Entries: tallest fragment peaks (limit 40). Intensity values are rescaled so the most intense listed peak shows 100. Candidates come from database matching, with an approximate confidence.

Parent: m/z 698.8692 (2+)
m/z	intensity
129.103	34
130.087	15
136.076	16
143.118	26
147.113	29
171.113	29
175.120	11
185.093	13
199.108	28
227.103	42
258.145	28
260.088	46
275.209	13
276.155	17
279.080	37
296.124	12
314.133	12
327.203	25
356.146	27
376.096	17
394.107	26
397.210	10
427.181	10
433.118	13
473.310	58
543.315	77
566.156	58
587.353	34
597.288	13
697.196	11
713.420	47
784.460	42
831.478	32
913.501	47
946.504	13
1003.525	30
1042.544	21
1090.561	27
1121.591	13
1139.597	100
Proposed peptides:
1) GLSPEEAGLPAVEK (99%)
Matched intensity: 60%
Backbone bonds with an ion: 9 of 13
From protein: Cobalamin-independent methionine synthase MetE C-terminal/archaeal domain-containing protein (SMACR_00024, A0A8S8ZJT1)
Residues: 29-42
Observed mass: 1395.724 Da
Residues the ladder does not order: G1-L2, G8-L9, P10-V12
Fragment assignments:
147.11,y1
276.16,y2
543.32,y5
713.42,y7
784.46,y8
913.50,y9
1042.54,y10
1139.60,y11
171.11,b2
258.15,b3
1121.59,b12
129.10,y1-H2O
130.09,y1-NH3
143.12,a2
185.09,SP internal
199.11,PE-CO internal
227.10,PE internal
296.12,SPE-H2O internal
314.13,SPE internal
356.15,PEE internal
397.21,PAVE internal
427.18,PEEA internal
597.29,PEEAGL internal

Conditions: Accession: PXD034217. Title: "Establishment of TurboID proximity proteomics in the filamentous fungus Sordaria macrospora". Sample: Sordaria macrospora. Mycelium ground in liquid nitrogen, lysed, SDS-denatured; biotinylated proteins enriched on Strep-Tactin Sepharose, short SDS-PAGE, in-gel trypsin digest, C18 StageTips; nanoLC C18 50 cm, Q Exactive HF, HCD, label-free quantification (MaxQuant). Experimental condition: material: mycelium; medium: Sordaria Westergaard's medium with 50 nM biotin and 40 mg/L arginine; time: 4 days growth; treatment: biotin boost 10 µM, 30 min; extract: biotin affinity purification (Strep-Tactin). The proteins were cleaved with trypsin. Source instrument: Q Exactive HF. These are deconvoluted peaks, so an ion of higher charge, the precursor included, can appear at its 1+ m/z.